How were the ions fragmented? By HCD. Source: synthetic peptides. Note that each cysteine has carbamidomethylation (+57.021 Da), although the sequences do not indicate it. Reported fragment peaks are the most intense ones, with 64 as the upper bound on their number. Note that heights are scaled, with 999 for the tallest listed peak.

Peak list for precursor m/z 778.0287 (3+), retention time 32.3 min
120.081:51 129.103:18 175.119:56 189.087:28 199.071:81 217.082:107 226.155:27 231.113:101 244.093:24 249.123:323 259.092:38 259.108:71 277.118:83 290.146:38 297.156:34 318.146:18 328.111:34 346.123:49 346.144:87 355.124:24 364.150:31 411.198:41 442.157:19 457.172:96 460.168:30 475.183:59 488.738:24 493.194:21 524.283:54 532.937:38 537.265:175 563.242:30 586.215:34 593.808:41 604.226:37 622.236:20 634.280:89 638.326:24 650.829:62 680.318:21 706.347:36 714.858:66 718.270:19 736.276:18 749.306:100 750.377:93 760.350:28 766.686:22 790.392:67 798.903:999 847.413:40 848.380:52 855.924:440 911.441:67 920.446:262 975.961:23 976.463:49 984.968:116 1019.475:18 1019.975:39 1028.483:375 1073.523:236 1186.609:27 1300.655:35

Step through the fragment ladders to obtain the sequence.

The 3+ precursor at m/z 778.0287 corresponds to a neutral mass of 2331.064 Da.

Stepping through the y ions from the C-terminus, beginning from water plus a proton (19.018):
y1 175.119: +156.101 = R
y2 290.146: +115.027 = D
y? 563.242: +273.096 = a mass that would fit C(+57.02) + L/I, or S + W
y? 634.280: +71.038 = A
y? 749.306: +115.026 = D
y? 848.380: +99.074 = V
y? 976.463: +128.083 = K
y? 1073.523: +97.060 = P
y? 1186.609: +113.086 = L/I
y? 1300.655: +114.046 = N
From: last y ion; to: whole peptide (MH+); difference: 1031.42 = an unread stretch

b ladder, read from the N-terminal end, beginning with a proton (1.007):
b2 277.118: +276.111 = a mass that would fit E + F
b3 364.150: +87.032 = S
b4 493.194: +129.044 = E
b5 622.236: +129.042 = E
b6 736.276: +114.040 = N

Given the precursor mass, the b ion at 736.276 and the y ion at 1300.655 break bonds that are 296.15 apart: an unread stretch

Reading, N- to C-terminus: <276.111>SEEN<296.15>NLPKVDA<273.096>DR (unresolved stretches are given as masses). Any L could be I.

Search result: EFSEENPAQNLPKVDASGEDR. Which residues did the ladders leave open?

276.111 = EF (calculated 276.111)
296.15 = PAQ (calculated 296.148)
273.096 = SGE (calculated 273.096)
The whole peptide comes to 2331.061 Da, against 2331.064 measured.

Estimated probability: 0.99
Annotation: 798.903 y15^2, 855.924 y16^2, 1028.483 y19^2, 249.123 a2, 920.446 y17^2, 1073.523 y10, 537.265 y10^2, 984.968 y18^2, 217.082 int. SE, 749.306 y7, 750.377 y14^2, 634.280 y6, 346.144 b3-H2O, 277.118 b2, 199.071 int. SE-H2O, 259.108 b2-H2O, 911.441 y17-H2O^2, 790.392 y15-NH3^2, 714.858 y13^2, 650.829 y12^2, 475.183 b4-H2O, 175.119 y1, 524.283 int. PAQNL, 848.380 y8, 120.081 imm F, 346.123 int. SEE, 976.463 y9, 411.198 int. NPAQ, 593.808 y11^2, 847.413 y16-NH3^2, 1019.975 y19-NH3^2, 259.092 int. EE, 290.146 y2, 604.226 b5-H2O, 706.347 y13-NH3^2, 1300.655 y12, 328.111 int. SEE-H2O, 297.156 int. PAQ, 364.150 b3, 563.242 y5, 460.168 int. SEEN, 189.087 int. SE-CO, 226.155 int. PK, 1186.609 y11, 244.093 int. EN, 488.738 y9^2, 975.961 y18-H2O^2, 493.194 b4, 622.236 b5, 718.270 b6-H2O, 736.276 b6, 1019.475 y19-H2O^2